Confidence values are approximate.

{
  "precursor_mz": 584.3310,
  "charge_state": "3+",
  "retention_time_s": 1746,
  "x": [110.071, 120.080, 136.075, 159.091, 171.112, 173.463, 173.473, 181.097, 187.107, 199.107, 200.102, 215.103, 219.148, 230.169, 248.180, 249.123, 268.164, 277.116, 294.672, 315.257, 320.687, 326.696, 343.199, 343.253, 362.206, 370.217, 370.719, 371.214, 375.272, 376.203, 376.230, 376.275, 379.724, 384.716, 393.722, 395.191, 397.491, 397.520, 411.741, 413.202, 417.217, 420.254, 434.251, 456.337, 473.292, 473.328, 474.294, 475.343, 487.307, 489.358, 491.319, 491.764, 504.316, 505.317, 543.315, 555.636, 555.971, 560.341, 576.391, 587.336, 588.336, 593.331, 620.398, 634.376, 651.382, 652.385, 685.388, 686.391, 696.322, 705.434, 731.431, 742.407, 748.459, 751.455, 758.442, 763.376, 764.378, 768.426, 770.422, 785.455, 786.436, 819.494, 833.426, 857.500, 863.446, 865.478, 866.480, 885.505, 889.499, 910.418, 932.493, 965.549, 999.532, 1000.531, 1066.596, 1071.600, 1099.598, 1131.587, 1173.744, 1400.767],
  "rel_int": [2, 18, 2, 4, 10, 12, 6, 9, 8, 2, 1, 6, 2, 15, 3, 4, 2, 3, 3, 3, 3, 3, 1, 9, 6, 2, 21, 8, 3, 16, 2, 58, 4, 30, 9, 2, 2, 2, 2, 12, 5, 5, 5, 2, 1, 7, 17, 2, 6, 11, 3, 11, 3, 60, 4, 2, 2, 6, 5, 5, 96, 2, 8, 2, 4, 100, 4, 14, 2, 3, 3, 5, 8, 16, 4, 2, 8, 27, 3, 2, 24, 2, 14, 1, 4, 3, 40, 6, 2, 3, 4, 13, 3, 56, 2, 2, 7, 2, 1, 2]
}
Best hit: [TMT6plex]-IMNPTVDVFEK[TMT6plex] (prob. 0.99)
Explained intensity: 67% | Backbone bonds with an ion: 10 of 10 | From protein: O-acetylhomoserine aminocarboxypropyltransferase (CTHT_0008580, G0S034) | Protein positions: 60-70 | Neutral mass: 1749.971 Da
Peak assignments: [(376.275, "y1"), (505.317, "y2"), (652.385, "y3"), (326.696, "y3^2"), (751.455, "y4"), (376.230, "y4^2"), (866.480, "y5"), (965.549, "y6"), (1066.596, "y7"), (343.253, "b1"), (474.294, "b2"), (588.336, "b3"), (685.388, "b4"), (786.436, "b5"), (885.505, "b6"), (1000.531, "b7"), (1099.598, "b8"), (487.307, "y2-18"), (634.376, "y3-18"), (768.426, "b5-18"), (315.257, "a1"), (560.341, "a3"), (758.442, "a5"), (1071.600, "a8"), (171.112, "int PT-28"), (181.097, "int PT-18"), (187.107, "int VD-28"), (199.107, "int PT"), (215.103, "int VD"), (249.123, "int FE-28"), (277.116, "int FE"), (413.202, "int PTVD"), (120.080, "imm. F"), (230.169, "cleaved tag")]
Likely also present: [TMT6plex]-ASFNDVWETVK[TMT6plex], charge 3, m/z 585.32; its peaks: y2 475.343, y3 576.391, y4 705.434, b5 764.378, b6 863.446

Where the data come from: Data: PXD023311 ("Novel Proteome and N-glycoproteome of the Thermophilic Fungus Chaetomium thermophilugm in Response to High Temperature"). Organism of origin: Thermochaetoides thermophila. The sample: strain: CGMCC 3.17990; material: mycelium; medium: CCM medium; time: 3 days growth; temperature: 30, 50 and 55 °C mixed in one TMT set; fraction: 5. Proteins were digested with trypsin. Instrument = Q Exactive Plus; fragmentation = HCD.